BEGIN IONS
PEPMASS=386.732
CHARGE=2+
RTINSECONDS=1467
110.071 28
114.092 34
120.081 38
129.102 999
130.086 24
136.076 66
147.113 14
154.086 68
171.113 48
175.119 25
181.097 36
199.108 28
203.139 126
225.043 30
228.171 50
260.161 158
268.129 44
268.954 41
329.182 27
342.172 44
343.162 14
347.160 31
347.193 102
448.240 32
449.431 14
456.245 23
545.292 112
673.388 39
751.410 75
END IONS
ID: KVPETAK (prob. 60%) / VDQILGK (prob. 10%)
More than one sequence is compatible with the scan.
Peaks accounted for under the best match: y1-H2O+ = 129.102; y1-NH3+ = 130.086; y1+ = 147.113; b2+ = 228.171; y4+ = 448.240; y5+ = 545.292

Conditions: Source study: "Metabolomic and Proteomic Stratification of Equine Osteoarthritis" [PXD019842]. The material is from Equus caballus. Recorded for this sample: material: synovial fluid; extract: ProteoMiner depleted. The proteins had been digested by trypsin. The spectra were recorded on Q Exactive.